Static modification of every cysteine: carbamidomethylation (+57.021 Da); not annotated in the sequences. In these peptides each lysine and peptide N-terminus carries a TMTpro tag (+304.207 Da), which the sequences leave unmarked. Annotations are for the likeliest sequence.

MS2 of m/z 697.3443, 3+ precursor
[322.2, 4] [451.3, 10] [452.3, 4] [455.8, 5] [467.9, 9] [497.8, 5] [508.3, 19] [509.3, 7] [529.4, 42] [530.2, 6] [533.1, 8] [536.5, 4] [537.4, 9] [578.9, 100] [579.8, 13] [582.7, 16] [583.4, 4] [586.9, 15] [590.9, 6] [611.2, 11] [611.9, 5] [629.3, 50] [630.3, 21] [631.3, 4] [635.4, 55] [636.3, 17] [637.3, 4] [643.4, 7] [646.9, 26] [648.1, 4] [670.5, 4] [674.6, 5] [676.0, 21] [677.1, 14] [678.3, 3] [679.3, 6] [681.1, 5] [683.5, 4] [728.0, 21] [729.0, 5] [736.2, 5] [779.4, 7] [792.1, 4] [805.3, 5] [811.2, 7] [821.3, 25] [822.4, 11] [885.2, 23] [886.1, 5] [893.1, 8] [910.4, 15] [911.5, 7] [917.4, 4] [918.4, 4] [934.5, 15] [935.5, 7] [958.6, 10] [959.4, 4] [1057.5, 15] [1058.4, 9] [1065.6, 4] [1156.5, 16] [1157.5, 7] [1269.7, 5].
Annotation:
y2: 322.2
y3: 508.3
y4: 636.3
y6: 821.3
y7: 934.5
y7^2: 467.9
y9^2: 590.9
b5: 910.4
b6: 1057.5
b6^2: 529.4
b7: 1156.5
b7^2: 578.9
b8: 1269.7
b8^2: 635.4
b10^2: 728.0
b11^2: 792.1
b12^2: 885.2
b13^2: 958.6
y7-NH3: 917.4
y3 M+1: 509.3
y4 M+1: 637.3
y6 M+1: 822.4
b5 M+1: 911.5
y7 M+1: 935.5
b6 M+1: 1058.4
b7 M+1: 1157.5
Putative peptide: IDDMMFVLQGQWM[Oxidation]R
Conf.: near certain, 99%
Precursor error: -0.4 ppm
Matched intensity: 57%
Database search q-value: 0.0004
Source protein: Cytochrome b-c1 complex subunit 1, mitochondrial (UQCRC1, P31930)
Position in protein: 365-378

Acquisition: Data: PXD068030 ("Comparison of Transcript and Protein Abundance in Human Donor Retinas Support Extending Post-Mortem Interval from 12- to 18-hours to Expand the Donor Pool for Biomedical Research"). Sample: Homo sapiens. Sample details: material: retina (macular punch inferior to fovea); mixed in multiplex: post-mortem interval 12 h and 18 h, 7 donors; fraction: high pH fraction 34% acetonitrile. Cleaved with trypsin. Instrument = Orbitrap Eclipse; fragmentation = CID. The fragment scans are low resolution (about ±0.5 m/z).